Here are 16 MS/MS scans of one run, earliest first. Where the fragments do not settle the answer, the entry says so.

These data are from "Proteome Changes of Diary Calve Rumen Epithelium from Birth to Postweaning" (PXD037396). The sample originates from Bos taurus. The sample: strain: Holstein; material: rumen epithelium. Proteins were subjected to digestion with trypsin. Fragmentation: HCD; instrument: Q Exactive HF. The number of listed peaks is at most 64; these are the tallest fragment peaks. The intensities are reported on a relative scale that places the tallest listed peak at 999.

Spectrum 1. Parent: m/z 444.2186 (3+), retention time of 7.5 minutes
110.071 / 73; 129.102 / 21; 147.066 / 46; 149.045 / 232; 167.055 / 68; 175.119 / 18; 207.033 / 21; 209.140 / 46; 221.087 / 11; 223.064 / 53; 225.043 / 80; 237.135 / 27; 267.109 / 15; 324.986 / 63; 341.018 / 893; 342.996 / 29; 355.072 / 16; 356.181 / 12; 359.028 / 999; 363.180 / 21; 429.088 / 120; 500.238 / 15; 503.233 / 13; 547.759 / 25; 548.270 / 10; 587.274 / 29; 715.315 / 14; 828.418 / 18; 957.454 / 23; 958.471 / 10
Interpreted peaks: 175.119: y1 +R, 363.180: y3 +MG, 500.238: y4 +H, 587.274: y5 +S, 828.418: y7 +IQ, 957.454: y8 +E, 547.759: y9 2+ +H, 237.135: b2 +HV, 503.233: b4 +HE, 356.181: b3-H2O, 209.140: a2, 110.071: immonium H
Putative peptide: HVHEIQSHMGR
Match confidence: 90%
Precursor error: -1.6 ppm | Bonds covered: 7 of 10

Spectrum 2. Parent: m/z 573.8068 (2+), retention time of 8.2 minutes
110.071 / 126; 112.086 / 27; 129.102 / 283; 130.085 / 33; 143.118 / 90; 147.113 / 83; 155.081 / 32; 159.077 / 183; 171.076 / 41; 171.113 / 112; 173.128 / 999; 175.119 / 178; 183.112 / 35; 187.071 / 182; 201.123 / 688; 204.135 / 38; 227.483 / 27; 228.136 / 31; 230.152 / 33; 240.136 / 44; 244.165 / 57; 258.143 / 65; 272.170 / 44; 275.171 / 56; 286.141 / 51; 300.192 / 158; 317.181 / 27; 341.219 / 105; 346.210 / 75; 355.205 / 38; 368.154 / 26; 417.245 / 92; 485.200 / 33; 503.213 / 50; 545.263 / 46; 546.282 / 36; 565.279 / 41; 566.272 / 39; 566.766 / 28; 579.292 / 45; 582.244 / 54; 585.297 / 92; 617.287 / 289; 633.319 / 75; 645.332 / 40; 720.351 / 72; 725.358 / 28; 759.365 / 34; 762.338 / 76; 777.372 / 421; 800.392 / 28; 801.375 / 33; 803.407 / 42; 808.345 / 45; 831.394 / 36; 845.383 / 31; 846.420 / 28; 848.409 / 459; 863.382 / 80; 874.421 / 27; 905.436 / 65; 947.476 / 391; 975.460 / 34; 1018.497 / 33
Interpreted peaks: 147.113: y1 +K, 633.319: y7, 1018.497: y12, 800.392: b10, 129.102: y1-H2O, 130.085: y1-NH3, 230.152: y2-H2O, 725.358: b9-H2O
Putative peptide: KGGLTGGDGGVTK
Match confidence: 85%
Also possible: KGLGTGGDGGVTK 5%
These differ by one swap of neighbours.
Precursor error: -4.4 ppm | Bonds covered: 4 of 12

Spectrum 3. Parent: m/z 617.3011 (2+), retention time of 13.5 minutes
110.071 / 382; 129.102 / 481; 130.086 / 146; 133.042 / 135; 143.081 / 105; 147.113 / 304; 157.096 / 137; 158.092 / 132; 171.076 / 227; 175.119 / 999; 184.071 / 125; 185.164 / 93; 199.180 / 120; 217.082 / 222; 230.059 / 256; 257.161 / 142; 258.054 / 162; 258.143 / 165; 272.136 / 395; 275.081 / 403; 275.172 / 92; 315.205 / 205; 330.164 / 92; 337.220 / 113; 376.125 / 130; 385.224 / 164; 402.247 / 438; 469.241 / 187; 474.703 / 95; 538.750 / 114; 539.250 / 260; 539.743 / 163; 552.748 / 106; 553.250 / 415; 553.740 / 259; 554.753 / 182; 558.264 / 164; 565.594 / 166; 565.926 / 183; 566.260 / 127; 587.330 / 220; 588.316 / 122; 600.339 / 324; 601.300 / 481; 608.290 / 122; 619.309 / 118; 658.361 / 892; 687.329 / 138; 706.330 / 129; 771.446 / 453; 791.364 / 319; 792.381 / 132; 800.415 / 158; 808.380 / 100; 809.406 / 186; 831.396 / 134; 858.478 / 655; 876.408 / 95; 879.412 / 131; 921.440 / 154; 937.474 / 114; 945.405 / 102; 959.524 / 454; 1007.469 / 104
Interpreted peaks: 175.119: y1 +R, 587.330: y5, 658.361: y6 +A, 771.446: y7 +I, 858.478: y8 +S, 959.524: y9 +T, 275.081: b2 +C[Carbamidomethyl]N, 376.125: b3 +T, 158.092: y1-NH3, 257.161: y2-NH3, 258.054: b2-NH3, 133.042: a1
Putative peptide: C[Carbamidomethyl]NTSIANQAVR
Match confidence: 99%
Precursor error: -4.5 ppm | Bonds covered: 6 of 10

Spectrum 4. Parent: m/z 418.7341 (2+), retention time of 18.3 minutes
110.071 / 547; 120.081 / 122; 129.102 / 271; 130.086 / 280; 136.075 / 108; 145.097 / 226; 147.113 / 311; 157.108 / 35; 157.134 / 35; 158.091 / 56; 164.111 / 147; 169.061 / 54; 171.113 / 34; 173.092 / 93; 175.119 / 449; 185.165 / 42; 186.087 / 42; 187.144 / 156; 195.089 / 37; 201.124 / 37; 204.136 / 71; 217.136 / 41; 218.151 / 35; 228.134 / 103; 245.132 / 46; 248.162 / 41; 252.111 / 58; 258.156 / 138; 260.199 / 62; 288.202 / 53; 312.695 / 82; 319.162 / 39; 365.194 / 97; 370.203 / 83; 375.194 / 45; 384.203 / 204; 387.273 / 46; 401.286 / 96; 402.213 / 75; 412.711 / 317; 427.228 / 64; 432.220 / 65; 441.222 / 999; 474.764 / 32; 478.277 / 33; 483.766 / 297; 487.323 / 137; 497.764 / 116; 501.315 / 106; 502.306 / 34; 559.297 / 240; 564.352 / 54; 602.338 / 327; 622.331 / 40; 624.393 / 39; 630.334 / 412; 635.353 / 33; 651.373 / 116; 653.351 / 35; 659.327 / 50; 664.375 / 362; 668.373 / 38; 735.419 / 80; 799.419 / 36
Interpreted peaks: 175.119: y1 +R, 288.202: y2 +I, 401.286: y3 +I, 564.352: y4 +Y, 186.087: b2 +AN, 157.108: y1-H2O, 169.061: b2-NH3, 158.091: a2, 136.075: immonium Y
Putative peptide: ANSYIIR
Match confidence: 90%
Also possible: TAYNLVR 5%
Different peptides fit this precursor.
Precursor error: -1.9 ppm | Bonds covered: 5 of 6

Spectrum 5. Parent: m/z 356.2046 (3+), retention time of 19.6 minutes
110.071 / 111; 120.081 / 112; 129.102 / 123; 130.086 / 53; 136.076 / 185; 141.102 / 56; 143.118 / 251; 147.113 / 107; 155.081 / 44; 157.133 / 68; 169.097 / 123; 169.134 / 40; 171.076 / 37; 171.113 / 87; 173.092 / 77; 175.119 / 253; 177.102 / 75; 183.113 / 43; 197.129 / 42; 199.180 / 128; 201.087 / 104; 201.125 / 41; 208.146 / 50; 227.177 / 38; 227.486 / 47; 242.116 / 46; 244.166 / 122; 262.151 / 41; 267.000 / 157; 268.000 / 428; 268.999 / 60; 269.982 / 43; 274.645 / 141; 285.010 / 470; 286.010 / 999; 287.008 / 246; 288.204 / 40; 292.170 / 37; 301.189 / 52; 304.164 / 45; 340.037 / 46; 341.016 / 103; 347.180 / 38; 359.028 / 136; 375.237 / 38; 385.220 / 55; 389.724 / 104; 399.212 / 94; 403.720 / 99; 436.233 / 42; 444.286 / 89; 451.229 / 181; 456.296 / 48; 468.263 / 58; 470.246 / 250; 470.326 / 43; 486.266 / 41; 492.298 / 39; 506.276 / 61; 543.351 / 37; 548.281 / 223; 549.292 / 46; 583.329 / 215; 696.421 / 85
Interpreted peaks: 175.119: y1 +R, 262.151: y2 +S, 399.212: y3 +H, 470.246: y4 +A, 583.329: y5 +L, 292.170: y5 2+, 696.421: y6 +L, 171.113: b2 +AV, 143.118: a2, 110.071: immonium H
Putative peptide: AVEALLAHSR
Match confidence: 99%
Precursor error: -1.0 ppm | Bonds covered: 7 of 9

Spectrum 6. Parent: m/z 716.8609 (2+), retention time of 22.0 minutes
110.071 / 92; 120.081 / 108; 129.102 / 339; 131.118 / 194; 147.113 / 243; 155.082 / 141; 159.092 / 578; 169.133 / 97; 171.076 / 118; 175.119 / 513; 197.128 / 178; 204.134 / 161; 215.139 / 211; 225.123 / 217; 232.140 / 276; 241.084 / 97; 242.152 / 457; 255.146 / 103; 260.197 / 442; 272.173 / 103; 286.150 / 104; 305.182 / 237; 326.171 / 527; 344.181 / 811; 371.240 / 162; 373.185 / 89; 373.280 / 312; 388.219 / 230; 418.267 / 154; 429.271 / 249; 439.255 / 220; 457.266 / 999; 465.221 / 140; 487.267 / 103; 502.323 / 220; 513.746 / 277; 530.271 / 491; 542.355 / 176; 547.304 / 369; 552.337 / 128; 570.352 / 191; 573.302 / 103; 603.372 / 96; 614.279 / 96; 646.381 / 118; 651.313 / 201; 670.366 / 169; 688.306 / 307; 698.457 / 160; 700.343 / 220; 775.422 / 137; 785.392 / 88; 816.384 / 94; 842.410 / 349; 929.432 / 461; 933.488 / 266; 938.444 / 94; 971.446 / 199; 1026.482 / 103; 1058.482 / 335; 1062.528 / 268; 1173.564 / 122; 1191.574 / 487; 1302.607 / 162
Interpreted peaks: 147.113: y1 +K, 204.134: y2 +G, 305.182: y3 +T, 418.267: y4 +L, 547.304: y5 +E, 646.381: y6 +V, 775.422: y7 +E, 388.219: y7 2+, 933.488: y9 +GT, 1062.528: y10 +E, 1191.574: y11 +E, 242.152: b2 +IQ, 129.102: y1-H2O, 1173.564: y11-H2O, 1302.607: y12-NH3, 651.313: y12-H2O 2+, 225.123: b2-NH3, 326.171: internal-ELT-H2O, 344.181: internal-ELT
Putative peptide: IQEEGTEVELTGK
Match confidence: 99%
Precursor error: -1.4 ppm | Bonds covered: 10 of 12

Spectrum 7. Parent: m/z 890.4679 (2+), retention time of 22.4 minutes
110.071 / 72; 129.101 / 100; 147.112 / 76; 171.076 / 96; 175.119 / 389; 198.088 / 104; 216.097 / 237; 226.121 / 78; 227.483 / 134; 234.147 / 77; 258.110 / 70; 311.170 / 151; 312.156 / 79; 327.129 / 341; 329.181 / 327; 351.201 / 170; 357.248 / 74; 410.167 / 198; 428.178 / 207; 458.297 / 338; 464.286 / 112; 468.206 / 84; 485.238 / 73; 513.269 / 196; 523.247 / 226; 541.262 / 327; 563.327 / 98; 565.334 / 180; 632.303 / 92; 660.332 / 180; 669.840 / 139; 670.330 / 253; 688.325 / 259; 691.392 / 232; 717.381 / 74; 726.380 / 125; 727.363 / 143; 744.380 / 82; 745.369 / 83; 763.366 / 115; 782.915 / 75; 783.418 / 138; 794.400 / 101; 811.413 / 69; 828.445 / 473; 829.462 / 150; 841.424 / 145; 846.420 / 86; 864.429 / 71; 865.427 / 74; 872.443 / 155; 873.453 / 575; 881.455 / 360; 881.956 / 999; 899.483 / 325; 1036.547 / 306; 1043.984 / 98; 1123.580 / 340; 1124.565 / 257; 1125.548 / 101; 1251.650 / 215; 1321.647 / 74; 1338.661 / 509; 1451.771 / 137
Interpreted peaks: 175.119: y1 +R, 563.327: y4 +QFL, 691.392: y5 +Q, 828.445: y6 +H, 899.483: y7 +A, 1036.547: y8 +H, 1123.580: y9 +S, 1251.650: y10 +Q, 1338.661: y11 +S, 669.840: y11 2+, 1451.771: y12 +L, 726.380: y12 2+, 782.915: y13 2+ +L, 216.097: b2 +QS, 329.181: b3 +L, 744.380: b7, 881.455: b8 +H, 811.413: y6-NH3, 1321.647: y11-NH3, 717.381: y12-H2O 2+, 198.088: b2-H2O, 311.170: b3-H2O, 312.156: b3-NH3, 727.363: b7-NH3, 864.429: b8-NH3, 794.400: b14-H2O 2+, 881.956: p-NH3 2+, 110.071: immonium H, 783.418: y13 2+ M+1, 865.427: b8-NH3 M+1
Putative peptide: QSLLSQSHAHQQFLR
Match confidence: 99%
Precursor error: +2.0 ppm | Bonds covered: 11 of 14

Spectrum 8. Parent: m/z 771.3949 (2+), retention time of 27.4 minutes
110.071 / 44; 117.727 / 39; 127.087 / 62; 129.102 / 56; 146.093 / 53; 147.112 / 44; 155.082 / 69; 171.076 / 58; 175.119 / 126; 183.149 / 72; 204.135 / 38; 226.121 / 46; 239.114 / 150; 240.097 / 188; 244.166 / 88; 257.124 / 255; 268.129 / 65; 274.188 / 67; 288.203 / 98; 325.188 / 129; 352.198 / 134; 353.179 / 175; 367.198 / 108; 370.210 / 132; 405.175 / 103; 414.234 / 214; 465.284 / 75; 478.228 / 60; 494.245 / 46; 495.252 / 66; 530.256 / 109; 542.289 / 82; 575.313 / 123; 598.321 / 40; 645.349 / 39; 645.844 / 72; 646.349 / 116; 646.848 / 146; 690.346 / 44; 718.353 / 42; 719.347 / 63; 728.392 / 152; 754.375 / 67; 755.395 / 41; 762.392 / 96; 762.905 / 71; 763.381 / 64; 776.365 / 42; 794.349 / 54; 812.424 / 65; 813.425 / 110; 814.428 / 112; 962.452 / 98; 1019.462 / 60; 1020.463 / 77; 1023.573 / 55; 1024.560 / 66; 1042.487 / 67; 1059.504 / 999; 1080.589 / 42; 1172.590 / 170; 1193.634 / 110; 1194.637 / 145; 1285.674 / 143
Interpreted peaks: 175.119: y1 +R, 288.203: y2 +I, 575.313: y5 +SAE, 690.346: y6 +D, 962.452: y9 +GNT, 1059.504: y10 +P, 530.256: y10 2+, 1172.590: y11 +L, 1285.674: y12 +I, 257.124: b2 +QQ, 370.210: b3 +I, 1042.487: y10-NH3, 239.114: b2-H2O, 240.097: b2-NH3, 352.198: b3-H2O, 353.179: b3-NH3, 465.284: b4-H2O, 762.392: p-H2O 2+, 127.087: internal-PG-CO, 155.082: internal-PG
Putative peptide: QQILPGNTDSAEIR
Match confidence: 99%
Precursor error: -6.0 ppm | Bonds covered: 8 of 13

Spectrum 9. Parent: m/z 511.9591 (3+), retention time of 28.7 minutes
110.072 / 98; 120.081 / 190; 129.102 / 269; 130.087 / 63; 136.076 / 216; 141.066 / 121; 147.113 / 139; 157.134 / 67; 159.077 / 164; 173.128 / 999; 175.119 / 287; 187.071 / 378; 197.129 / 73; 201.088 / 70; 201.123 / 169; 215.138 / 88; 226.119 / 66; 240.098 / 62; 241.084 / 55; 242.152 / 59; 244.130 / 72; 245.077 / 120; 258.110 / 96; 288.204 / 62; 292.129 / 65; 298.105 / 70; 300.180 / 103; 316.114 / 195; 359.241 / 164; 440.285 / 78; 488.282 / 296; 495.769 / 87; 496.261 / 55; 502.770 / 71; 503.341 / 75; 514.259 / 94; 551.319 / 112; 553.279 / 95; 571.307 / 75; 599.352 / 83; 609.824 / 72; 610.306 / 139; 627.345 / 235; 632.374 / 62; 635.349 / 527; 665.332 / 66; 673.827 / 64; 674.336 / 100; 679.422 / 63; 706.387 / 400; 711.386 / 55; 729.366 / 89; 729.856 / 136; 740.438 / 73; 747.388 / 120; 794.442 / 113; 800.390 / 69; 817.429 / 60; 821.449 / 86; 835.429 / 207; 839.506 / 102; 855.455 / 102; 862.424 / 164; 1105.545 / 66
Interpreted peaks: 147.113: y1 +K, 551.319: y4 +YQL, 679.422: y5 +K, 794.442: y6 +D, 514.259: b4, 627.345: b5 +L, 740.438: b6 +I, 855.455: b7 +D, 129.102: y1-H2O, 130.087: y1-NH3, 496.261: b4-H2O, 201.123: a2, 599.352: a5, 136.076: immonium Y
Putative peptide: LDRELIDKYQLK
Match confidence: 99%
Precursor error: -0.5 ppm | Bonds covered: 6 of 11

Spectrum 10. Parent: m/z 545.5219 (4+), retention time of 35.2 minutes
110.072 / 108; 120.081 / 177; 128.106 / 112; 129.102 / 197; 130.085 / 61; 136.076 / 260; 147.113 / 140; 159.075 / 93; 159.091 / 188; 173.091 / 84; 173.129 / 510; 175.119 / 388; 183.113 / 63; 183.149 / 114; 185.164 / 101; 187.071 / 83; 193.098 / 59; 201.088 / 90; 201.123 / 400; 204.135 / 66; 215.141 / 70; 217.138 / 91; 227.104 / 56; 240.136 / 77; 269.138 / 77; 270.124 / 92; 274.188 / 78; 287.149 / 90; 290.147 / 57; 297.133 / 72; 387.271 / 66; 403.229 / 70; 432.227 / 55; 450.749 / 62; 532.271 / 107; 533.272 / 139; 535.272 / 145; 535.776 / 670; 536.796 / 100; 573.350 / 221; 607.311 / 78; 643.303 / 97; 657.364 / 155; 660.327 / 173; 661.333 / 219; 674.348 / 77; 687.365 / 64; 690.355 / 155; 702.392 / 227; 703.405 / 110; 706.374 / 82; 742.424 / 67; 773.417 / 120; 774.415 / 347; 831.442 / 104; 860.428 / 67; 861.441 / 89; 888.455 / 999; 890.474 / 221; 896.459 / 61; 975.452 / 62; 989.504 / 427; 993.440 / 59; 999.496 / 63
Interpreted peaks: 147.113: y1 +K, 204.135: y2 +G, 403.229: y4 +AQ, 687.365: y7 +NVA, 535.272: y11 2+, 607.311: b5, 706.374: b6 +V, 129.102: y1-H2O, 130.085: y1-NH3, 110.072: immonium H, 136.076: immonium Y
Putative peptide: KSDIYVC[Carbamidomethyl]MISSAHNVAAQGK
Match confidence: 90%
Precursor error: +1.1 ppm | Bonds covered: 7 of 19
Likely co-fragmented peptide: VTGEEWLVR (2+), giving 175.119: y1, 201.123: b2, 274.188: y2, 387.271: y3, 573.350: y4, 702.392: y5, 888.455: y7, 989.504: y8

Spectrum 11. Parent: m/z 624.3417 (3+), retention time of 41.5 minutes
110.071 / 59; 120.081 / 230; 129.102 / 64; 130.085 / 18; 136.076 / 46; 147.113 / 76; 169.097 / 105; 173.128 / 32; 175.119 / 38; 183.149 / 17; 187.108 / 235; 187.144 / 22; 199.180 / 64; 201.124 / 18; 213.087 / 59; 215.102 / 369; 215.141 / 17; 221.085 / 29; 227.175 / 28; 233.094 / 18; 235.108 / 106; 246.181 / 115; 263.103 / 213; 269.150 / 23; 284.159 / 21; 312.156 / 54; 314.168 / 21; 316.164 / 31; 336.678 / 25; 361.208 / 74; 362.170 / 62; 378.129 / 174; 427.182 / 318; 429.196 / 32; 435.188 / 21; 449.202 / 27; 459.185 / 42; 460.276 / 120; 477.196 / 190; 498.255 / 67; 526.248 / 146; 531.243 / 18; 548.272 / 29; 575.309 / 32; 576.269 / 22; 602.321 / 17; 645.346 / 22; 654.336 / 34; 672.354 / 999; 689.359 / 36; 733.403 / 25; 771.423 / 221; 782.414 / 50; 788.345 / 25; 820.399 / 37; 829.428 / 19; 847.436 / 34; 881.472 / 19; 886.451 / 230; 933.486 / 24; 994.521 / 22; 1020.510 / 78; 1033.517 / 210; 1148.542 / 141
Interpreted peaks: 147.113: y1 +K, 645.346: y5, 782.414: y6 +H, 881.472: y7 +V, 733.403: y13 2+, 129.102: y1-H2O, 130.085: y1-NH3, 575.309: y10-NH3 2+, 110.071: immonium H, 136.076: immonium Y
Putative peptide: YNKGELTALVHQLQEK
Match confidence: 90%
Precursor error: +4.5 ppm | Bonds covered: 5 of 15

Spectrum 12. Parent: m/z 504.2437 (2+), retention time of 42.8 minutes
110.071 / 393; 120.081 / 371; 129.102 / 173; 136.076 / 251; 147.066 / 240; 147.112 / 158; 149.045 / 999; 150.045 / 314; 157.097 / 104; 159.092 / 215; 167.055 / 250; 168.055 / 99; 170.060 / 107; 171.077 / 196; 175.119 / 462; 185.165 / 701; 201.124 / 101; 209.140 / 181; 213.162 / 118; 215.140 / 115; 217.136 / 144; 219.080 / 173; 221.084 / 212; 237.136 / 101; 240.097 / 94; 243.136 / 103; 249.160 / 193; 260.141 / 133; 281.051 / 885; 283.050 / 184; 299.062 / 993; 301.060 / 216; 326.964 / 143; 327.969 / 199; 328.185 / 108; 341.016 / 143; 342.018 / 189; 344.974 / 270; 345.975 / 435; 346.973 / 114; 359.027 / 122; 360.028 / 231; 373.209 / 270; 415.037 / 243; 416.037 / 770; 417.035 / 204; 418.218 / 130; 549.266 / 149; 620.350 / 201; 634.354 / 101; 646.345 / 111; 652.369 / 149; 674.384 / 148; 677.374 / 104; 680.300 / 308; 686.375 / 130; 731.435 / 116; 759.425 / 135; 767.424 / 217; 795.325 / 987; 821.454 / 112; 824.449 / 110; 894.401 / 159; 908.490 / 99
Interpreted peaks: 175.119: y1 +R, 418.218: y3 +GW, 549.266: y4 +M, 680.300: y5 +M, 795.325: y6 +D, 894.401: y7 +V, 213.162: b2 +LV, 328.185: b3 +D, 185.165: a2, 159.092: immonium W
Putative peptide: LVDMMGWR
Match confidence: 99%
Precursor error: +0.0 ppm | Bonds covered: 6 of 7

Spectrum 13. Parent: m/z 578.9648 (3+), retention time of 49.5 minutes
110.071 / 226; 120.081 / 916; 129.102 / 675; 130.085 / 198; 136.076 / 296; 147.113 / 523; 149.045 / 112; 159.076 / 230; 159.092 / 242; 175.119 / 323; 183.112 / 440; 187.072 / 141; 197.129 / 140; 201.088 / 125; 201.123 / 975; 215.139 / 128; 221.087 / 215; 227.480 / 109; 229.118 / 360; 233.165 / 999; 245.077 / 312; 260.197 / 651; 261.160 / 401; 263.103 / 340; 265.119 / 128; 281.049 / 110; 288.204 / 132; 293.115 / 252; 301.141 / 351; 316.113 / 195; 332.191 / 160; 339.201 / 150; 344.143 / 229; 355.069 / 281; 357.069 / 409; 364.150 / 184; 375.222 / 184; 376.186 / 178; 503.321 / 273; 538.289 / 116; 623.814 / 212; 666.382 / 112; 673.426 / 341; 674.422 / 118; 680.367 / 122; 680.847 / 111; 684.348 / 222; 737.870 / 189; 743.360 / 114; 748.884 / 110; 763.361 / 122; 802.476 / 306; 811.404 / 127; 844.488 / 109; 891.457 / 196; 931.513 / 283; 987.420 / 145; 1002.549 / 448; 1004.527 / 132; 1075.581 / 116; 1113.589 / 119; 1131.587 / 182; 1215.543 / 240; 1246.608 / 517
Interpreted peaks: 147.113: y1 +K, 260.197: y2 +L, 375.222: y3 +D, 503.321: y4 +K, 673.426: y6 +GI, 802.476: y7 +E, 931.513: y8 +E, 1002.549: y9 +A, 1131.587: y10 +E, 1246.608: y11 +D, 623.814: y11 2+, 737.870: y13 2+ +DI, 811.404: y14 2+ +F, 261.160: b2 +IF, 376.186: b3 +D, 129.102: y1-H2O, 130.085: y1-NH3, 1113.589: y10-H2O, 233.165: a2, 159.076: internal-EG-CO, 187.072: internal-EG, 201.088: internal-EA, 201.123: internal-DI-CO, 229.118: internal-DI, 245.077: internal-DE, 263.103: internal-FD, 316.113: internal-DEA, 120.081: immonium F
Putative peptide: IFDIDEAEEGIKDLK
Match confidence: 99%
Precursor error: +0.1 ppm | Bonds covered: 13 of 14

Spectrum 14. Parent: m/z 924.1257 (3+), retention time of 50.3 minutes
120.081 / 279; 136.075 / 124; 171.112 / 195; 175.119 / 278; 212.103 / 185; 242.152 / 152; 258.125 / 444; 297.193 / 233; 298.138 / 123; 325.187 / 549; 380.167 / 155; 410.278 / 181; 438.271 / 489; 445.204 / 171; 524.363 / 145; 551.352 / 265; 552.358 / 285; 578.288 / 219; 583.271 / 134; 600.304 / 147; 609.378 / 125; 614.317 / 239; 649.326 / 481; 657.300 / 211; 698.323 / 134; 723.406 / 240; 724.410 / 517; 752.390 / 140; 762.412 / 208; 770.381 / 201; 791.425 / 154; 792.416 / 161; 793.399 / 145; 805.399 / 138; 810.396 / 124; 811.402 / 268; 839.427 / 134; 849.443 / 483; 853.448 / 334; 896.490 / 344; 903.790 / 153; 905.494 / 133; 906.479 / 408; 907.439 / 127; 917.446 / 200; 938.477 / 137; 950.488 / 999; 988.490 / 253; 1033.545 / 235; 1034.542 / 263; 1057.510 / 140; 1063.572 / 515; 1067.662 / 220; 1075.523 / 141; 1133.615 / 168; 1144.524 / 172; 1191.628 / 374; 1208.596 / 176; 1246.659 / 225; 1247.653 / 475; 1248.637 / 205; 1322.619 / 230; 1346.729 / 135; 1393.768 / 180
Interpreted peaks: 175.119: y1 +R, 1067.662: y9, 938.477: y16 2+, 1057.510: y18 2+ +TH, 805.399: y20 3+ +WN, 258.125: b2 +AW, 120.081: immonium F
Putative peptide: AWVWNTHADFADEC[Carbamidomethyl]PKQELLAIR
Match confidence: 60%

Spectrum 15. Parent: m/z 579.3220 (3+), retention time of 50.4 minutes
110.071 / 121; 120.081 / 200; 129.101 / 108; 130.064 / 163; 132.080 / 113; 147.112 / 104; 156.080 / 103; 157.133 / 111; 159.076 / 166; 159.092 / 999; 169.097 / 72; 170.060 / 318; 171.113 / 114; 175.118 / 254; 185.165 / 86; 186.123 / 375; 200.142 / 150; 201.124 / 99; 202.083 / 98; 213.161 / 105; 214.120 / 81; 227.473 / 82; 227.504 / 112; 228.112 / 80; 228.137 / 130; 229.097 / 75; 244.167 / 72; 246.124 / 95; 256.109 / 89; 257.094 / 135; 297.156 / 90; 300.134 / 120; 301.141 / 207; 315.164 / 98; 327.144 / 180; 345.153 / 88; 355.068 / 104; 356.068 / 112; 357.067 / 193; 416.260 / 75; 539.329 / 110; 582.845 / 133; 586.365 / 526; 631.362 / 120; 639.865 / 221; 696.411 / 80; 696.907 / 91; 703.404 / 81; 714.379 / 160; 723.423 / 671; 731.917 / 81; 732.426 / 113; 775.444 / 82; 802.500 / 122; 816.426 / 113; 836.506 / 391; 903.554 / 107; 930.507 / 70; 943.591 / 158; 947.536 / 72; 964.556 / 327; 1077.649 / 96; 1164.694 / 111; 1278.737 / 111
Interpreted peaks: 175.118: y1 +R, 416.260: y3 +QL, 586.365: y5 +GL, 723.423: y6 +H, 836.506: y7 +L, 964.556: y8 +Q, 1077.649: y9 +L, 539.329: y9 2+, 1164.694: y10 +S, 582.845: y10 2+, 1278.737: y11 +N, 639.865: y11 2+, 696.411: y12 2+ +L, 731.917: y13 2+ +A, 775.444: y14 2+ +S, 345.153: b3 +WSA, 947.536: y8-NH3, 631.362: y11-NH3 2+, 256.109: b2-H2O, 327.144: b3-H2O, 246.124: a2, 159.076: internal-SA, 171.113: internal-GL, 201.124: internal-SL, 202.083: internal-NS, 297.156: internal-LNS-H2O, 315.164: internal-LNS, 110.071: immonium H, 159.092: immonium W, 696.907: y12 2+ M+1, 732.426: y13 2+ M+1
Putative peptide: WSALNSLQLHGLQLR
Match confidence: 99%
Precursor error: -5.0 ppm | Bonds covered: 12 of 14

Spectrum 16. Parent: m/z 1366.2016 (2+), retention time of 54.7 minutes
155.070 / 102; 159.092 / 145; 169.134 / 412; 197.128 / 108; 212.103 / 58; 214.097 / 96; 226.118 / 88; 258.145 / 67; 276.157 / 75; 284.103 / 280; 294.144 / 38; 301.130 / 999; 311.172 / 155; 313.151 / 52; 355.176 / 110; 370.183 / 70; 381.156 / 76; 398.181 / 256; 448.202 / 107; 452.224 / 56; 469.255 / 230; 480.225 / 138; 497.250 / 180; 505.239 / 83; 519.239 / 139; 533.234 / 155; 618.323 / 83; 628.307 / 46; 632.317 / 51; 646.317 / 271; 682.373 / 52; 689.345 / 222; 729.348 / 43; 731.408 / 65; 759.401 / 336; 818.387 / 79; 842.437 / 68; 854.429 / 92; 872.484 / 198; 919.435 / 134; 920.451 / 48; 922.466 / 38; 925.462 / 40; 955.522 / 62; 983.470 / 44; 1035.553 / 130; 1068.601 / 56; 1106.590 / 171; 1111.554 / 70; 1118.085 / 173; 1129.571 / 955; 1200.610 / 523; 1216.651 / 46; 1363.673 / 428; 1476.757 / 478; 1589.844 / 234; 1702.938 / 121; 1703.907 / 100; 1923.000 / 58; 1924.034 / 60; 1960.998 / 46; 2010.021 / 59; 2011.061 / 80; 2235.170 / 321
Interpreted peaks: 276.157: y2 +EK, 448.202: y4 +GD, 519.239: y5 +A, 632.317: y6 +L, 689.345: y7 +G, 818.387: y8 +E, 919.435: y9 +T, 1129.571: y11 +PL, 1200.610: y12 +A, 1363.673: y13 +Y, 1476.757: y14 +L, 1589.844: y15 +I, 1702.938: y16 +L, 1923.000: y18 +GY, 2010.021: y19 +S, 2235.170: y22 +PGA, 1118.085: y22 2+, 301.130: b2 +WN, 398.181: b3 +P, 497.250: b4 +V, 258.145: y2-H2O, 1111.554: y11-H2O, 284.103: b2-NH3, 381.156: b3-NH3, 480.225: b4-NH3, 370.183: a3, 469.255: a4, 169.134: internal-PV-CO, 197.128: internal-PV, 212.103: internal-NP, 226.118: internal-PGA, 311.172: internal-NPV, 313.151: internal-PGAS, 533.234: internal-PGASGY, 159.092: immonium W
Putative peptide: WNPVPGASGYLILYAPLTEGLAGDEK
Match confidence: 99%
Precursor error: -0.7 ppm | Bonds covered: 18 of 25